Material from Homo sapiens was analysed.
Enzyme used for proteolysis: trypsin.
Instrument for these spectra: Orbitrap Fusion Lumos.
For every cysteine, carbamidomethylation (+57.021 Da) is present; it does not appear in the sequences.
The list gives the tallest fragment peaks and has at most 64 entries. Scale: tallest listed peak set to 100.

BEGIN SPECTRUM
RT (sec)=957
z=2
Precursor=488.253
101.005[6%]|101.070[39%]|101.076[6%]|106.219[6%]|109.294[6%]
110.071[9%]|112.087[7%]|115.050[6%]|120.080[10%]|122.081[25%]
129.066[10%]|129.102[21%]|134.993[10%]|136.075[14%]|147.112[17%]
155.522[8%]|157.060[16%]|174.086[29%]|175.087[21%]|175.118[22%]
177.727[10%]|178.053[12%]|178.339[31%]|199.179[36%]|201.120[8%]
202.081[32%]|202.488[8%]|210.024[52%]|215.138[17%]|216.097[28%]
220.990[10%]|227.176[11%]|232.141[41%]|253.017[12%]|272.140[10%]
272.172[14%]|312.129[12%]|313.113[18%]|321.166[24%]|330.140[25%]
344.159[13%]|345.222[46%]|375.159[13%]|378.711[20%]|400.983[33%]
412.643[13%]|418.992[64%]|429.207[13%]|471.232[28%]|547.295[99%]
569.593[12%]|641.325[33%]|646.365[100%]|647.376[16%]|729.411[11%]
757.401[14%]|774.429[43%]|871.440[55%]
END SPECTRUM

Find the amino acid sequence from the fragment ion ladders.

Given a precursor m/z of 488.253 and a charge of 2+, the neutral mass equals 974.491 Da.

y fragments, read from the C-terminus, starting with one water and one proton (19.018):
y1 175.118: +156.100 = R
y2 232.141: +57.023 = G
y3 345.222: +113.081 = L/I
y? 547.295: +202.073 = possibly A + M, or D + S (order not shown)
y? 646.365: +99.070 = V
y? 774.429: +128.064 = Q
From the final y ion to the full peptide (MH+): 201.07 = possibly N + S (order not shown)

b ions: N-terminus first, starting mass one proton (1.007):
b2 202.081: +201.074 = possibly N + S (order not shown)
b3 330.140: +128.059 = Q
b4 429.207: +99.067 = V

Result: <gap 201.074>QV<gap 202.073>LGR, incomplete where a mass is shown. Read L as L or I.

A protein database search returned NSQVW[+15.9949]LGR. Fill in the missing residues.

- NS: calculated 201.075, observed 201.074
- W[+15.9949]: calculated 202.074, observed 202.073
Whole peptide: calculated 974.493 Da, measured 974.491.

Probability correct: 90%
Peak assignments: 646.365 is y5; 547.295 is y4; 345.222 is y3; 774.429 is y6; 232.141 is y2; 101.070 is Q immonium; 202.081 is b2; 174.086 is a2; 330.140 is b3; 175.118 is y1; 313.113 is b3-NH3; 757.401 is y6-NH3; 429.207 is b4; 312.129 is b3-H2O; 112.087 is R-NH3 immonium